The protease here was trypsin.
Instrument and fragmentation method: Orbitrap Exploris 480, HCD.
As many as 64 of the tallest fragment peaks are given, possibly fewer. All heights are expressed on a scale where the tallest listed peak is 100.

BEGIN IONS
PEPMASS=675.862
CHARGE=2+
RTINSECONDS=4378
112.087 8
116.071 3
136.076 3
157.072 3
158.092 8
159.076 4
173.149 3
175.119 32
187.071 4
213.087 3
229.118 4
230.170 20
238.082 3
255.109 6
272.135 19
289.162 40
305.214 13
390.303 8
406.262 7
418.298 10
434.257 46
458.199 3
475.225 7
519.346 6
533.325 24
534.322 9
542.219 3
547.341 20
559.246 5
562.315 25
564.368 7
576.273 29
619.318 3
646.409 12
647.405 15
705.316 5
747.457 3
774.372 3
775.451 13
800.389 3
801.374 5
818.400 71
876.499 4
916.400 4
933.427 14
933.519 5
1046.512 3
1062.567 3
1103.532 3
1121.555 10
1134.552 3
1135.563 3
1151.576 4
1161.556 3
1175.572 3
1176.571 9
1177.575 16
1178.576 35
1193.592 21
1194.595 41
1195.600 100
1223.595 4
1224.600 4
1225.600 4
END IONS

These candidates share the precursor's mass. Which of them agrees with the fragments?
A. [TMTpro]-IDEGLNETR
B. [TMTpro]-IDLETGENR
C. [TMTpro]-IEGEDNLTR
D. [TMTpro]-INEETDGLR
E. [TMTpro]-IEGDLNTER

B fits best.

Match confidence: almost certain
Identified fragments: y_7 (818.400); y_2 (289.162); y_1 (175.119); y_5 (576.273); b_2 (533.325); y_2-NH3 (272.135); y_8 (933.427); whole tag (305.214); b_4 (775.451); b_3 (646.409); b_1 (418.298); imm. R-NH3 (112.087); a_1 (390.303); y_1-NH3 (158.092); y_4 (475.225); y_6 (705.316); b_6 (933.519); y_7-NH3 (801.374); y_5-NH3 (559.246); y_8-NH3 (916.400); b_5 (876.499); y_4-NH3 (458.199); y_7-H2O (800.389); a_4 (747.457); b_7 (1062.567)